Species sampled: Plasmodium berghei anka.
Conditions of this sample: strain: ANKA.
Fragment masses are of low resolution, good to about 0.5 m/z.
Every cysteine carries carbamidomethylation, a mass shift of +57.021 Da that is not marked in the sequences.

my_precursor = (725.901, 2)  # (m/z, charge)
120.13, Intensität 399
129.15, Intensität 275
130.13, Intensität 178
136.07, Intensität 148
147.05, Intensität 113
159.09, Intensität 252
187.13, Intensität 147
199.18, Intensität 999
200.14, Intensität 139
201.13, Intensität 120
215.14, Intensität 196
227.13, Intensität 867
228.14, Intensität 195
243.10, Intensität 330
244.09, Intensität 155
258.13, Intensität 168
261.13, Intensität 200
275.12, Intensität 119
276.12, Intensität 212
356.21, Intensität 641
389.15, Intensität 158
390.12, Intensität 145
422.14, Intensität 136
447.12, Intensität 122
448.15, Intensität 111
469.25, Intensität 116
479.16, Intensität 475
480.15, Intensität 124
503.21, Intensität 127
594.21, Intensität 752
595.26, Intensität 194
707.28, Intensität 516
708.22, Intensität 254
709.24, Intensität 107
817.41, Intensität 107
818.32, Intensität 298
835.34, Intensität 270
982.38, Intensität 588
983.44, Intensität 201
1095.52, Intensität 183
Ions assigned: 147.05: y1 +K, 275.12: y2 +Q, 422.14: y3 +F, 479.16: y4 +G, 594.21: y5 +N(+0.98), 707.28: y6 +I, 835.34: y7 +Q, 982.38: y8 +F, 1095.52: y9 +L, 227.13: b2 +LL, 356.21: b3 +E, 469.25: b4 +L, 258.13: y2-NH3, 818.32: y7-NH3, 199.18: a2, 120.13: Imm-F, 480.15: y4 isotope, 595.26: y5 isotope, 708.22: y6 isotope, 983.44: y8 isotope
Plausible peptides:
#1 LLELFQIN(+0.98)GFQK - 98%
Chemical formula: C69H107N15O19; Matched intensity: 68%; Backbone bonds with an ion: 10 of 11